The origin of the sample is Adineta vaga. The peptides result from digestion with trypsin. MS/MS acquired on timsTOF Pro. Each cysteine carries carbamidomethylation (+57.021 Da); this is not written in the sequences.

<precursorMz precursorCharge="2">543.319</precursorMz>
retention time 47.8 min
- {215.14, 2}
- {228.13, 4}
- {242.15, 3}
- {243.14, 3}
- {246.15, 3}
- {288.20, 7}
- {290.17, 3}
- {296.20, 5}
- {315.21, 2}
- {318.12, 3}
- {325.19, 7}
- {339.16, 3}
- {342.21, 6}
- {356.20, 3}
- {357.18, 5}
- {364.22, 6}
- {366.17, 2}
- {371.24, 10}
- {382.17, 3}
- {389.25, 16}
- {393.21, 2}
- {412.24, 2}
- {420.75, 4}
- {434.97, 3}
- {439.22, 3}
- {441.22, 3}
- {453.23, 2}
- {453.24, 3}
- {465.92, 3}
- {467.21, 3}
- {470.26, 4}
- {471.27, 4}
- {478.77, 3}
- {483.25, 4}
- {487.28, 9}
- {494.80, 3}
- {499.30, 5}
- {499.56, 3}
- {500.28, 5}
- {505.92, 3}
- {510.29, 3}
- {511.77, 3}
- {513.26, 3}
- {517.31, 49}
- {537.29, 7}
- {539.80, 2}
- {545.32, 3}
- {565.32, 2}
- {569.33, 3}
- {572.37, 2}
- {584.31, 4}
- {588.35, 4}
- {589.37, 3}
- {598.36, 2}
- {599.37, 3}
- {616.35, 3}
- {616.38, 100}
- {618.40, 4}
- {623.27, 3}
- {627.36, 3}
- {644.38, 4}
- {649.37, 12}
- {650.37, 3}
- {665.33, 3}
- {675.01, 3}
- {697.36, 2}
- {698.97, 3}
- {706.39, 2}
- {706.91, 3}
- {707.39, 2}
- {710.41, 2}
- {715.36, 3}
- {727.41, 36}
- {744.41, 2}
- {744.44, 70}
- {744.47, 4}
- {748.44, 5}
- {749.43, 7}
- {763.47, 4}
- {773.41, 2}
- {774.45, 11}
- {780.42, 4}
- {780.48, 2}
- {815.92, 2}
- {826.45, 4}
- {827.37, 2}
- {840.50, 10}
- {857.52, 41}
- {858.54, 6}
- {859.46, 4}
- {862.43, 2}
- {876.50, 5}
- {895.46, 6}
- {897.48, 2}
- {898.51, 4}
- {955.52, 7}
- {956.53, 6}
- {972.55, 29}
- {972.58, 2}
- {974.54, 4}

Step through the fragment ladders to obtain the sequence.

In neutral form, the 2+ precursor at m/z 543.319 has a mass of 1084.623 Da.

y series, read from the C-terminus, starting from water plus a proton (19.018):
y2 288.20: +269.18 = a gap that could be L/I + R
y3 389.25: +101.05 = T
y4 517.31: +128.06 = Q
y5 616.38: +99.07 = V
y6 744.44: +128.06 = Q
y7 857.52: +113.08 = L/I
y8 972.55: +115.03 = D
Gap between the last y ion and the whole peptide (MH+): 113.08 = L/I

b series, N-terminal end first, starting from the mass of a proton (1.007):
b? 342.21: +341.20 = an unread stretch
b? 470.26: +128.05 = Q
b? 569.33: +99.07 = V

These singly charged ions give only part of the sequence: LDLQVQT[gap 269.18]. Any L could be I.

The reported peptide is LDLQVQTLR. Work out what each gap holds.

LR weighs 269.185, for the gap of 269.18.
Whole peptide: calculated 1084.624 Da, measured 1084.623.

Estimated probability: 99%
Assigned peaks:
mz,ion
288.20,y2
389.25,y3
517.31,y4
616.38,y5
744.44,y6
857.52,y7
972.55,y8
342.21,b3
470.26,b4
569.33,b5
371.24,y3-H2O
499.30,y4-H2O
500.28,y4-NH3
727.41,y6-NH3
840.50,y7-NH3
420.75,y7-NH3^2+
955.52,y8-NH3
453.23,b4-NH3
780.42,b7-H2O
215.14,internal TL
242.15,internal LQ
357.18,internal DLQ